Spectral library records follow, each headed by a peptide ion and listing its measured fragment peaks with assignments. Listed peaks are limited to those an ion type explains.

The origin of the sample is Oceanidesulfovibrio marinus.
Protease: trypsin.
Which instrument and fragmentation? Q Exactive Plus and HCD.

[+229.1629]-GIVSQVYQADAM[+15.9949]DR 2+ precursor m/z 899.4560
175.119	16	y1
230.170	6	intact tag
273.119	1	y2-NH3
287.191	4	b1
290.146	1	y2
372.280	6	a2
400.275	9	b2
444.219	12	y4-CH4SO
471.350	2	a3
499.343	8	b3
508.217	11	y4
586.375	3	b4
623.243	1	y5
714.433	4	b5
785.507	1	a6
813.502	7	b6
867.454	100	parent-CH4SO^2
890.449	3	parent-H2O^2
921.404	2	y8-CH4SO
976.563	3	b7
985.404	2	y8
1020.470	1	y9-CH4SO
1104.632	2	b8
1175.659	1	b9
1235.561	2	y11-CH4SO
1290.688	7	b10
1299.564	1	y11
1334.629	2	y12-CH4SO
1623.778	1	b13
Confidence: 99%